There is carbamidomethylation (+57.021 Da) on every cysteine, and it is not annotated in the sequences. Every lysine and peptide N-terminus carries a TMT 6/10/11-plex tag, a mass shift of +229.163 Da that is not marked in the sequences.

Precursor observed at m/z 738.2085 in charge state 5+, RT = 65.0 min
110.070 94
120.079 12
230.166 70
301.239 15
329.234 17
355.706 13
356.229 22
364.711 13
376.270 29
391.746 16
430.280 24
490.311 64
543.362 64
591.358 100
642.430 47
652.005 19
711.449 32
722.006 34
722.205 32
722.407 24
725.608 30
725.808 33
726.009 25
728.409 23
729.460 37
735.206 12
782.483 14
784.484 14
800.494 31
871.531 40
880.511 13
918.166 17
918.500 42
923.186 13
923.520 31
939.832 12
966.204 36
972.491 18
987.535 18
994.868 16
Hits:
1. VTLVSAAPEKLICEM(ox)KVEEQHTNK (0.99)
PTMs: oxidation on M15; Molecular formula: C150[13C]16H280N36[15N]4O48S2; Precursor mass error: -13.5 ppm; Matched intensity: 61%; Bonds covered: 12 of 23; Source protein: Acyl-coenzyme A thioesterase 13 (Acot13, Q9CQR4); Position in protein: 28-51; Taxon: Mus musculus; Stretches of unproven order: P8-L11, I12-Q20
Fragment matches:
110.070 94 Imm-H
120.079 12 unassigned
230.166 70 intact tag
301.239 15 a1+
329.234 17 b1+
355.706 13 y4-H2O++
356.229 22 unassigned
364.711 13 y4++
376.270 29 y1+
391.746 16 unassigned
430.280 24 b2+
490.311 64 y2+
543.362 64 b3+
591.358 100 y3+
642.430 47 b4+
652.005 19 unassigned
711.449 32 b5-H2O+
722.006 34 unassigned
722.205 32 unassigned
722.407 24 unassigned
725.608 30 unassigned
725.808 33 unassigned
726.009 25 unassigned
728.409 23 y4+
729.460 37 b5+
735.206 12 unassigned
782.483 14 b6-H2O+
784.484 14 b11++
800.494 31 b6+
871.531 40 b7+
880.511 13 unassigned
918.166 17 unassigned
918.500 42 unassigned
923.186 13 unassigned
923.520 31 unassigned
939.832 12 unassigned
966.204 36 unassigned
972.491 18 unassigned
987.535 18 unassigned
994.868 16 unassigned

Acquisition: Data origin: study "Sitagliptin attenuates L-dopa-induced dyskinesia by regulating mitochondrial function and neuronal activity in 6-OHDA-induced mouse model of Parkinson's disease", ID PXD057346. Material from Mus musculus was analysed. Sample conditions: run type: fraction series; material: striatum; mixed conditions: vehicle + L-dopa and sitagliptin + L-dopa; fraction: fraction 11. The sample was digested using trypsin. Acquisition details: instrument Orbitrap Exploris 240, fragmentation HCD.